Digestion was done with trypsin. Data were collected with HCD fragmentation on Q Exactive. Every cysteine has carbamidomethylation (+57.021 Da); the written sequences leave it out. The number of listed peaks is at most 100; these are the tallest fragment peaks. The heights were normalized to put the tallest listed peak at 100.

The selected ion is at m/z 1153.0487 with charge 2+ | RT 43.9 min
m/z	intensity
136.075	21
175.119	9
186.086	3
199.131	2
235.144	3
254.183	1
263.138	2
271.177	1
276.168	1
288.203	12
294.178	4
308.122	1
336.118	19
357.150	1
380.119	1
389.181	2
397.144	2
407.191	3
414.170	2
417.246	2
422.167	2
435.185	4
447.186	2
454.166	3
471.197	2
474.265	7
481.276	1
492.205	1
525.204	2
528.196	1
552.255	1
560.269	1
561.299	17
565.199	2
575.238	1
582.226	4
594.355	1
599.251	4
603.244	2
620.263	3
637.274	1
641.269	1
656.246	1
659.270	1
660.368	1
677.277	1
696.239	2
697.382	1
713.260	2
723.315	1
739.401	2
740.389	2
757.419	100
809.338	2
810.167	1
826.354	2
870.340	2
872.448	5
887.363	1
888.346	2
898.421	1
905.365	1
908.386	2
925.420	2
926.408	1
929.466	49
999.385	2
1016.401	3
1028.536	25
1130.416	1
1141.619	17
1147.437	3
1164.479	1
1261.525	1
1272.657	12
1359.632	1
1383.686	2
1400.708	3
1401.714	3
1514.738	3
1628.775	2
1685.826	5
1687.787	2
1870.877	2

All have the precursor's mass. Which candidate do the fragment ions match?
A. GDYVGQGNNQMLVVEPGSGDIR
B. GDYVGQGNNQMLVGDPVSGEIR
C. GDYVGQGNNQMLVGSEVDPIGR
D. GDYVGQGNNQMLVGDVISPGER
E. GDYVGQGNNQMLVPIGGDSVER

B, that is, GDYVGQGNNQMLVGDPVSGEIR.

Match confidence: secure, 99%
Marked peaks:
- 136.075: immonium Y
- 175.119: y1
- 186.086: internal-GQ
- 235.144: internal-YV-CO
- 263.138: internal-YV
- 271.177: y2-NH3
- 288.203: y2
- 308.122: a3
- 336.118: b3
- 357.150: internal-NNQ
- 407.191: a4
- 414.170: internal-QGNN
- 417.246: y3
- 435.185: b4
- 474.265: y4
- 492.205: b5
- 561.299: y5
- 603.244: b6-NH3
- 620.263: b6
- 659.270: b7-H2O
- 660.368: y6
- 677.277: b7
- 739.401: y7-H2O
- 740.389: y7-NH3
- 757.419: y7
- 872.448: y8
- 887.363: b9-H2O
- 888.346: b9-NH3
- 905.365: b9
- 929.466: y9
- 1016.401: b10-NH3
- 1028.536: y10
- 1141.619: y11
- 1147.437: b11-NH3
- 1164.479: b11
- 1272.657: y12
- 1383.686: y13-NH3
- 1400.708: y13
- 1401.714: y13 isotope
- 1514.738: y14
- 1628.775: y15
- 1685.826: y16
- 1870.877: y18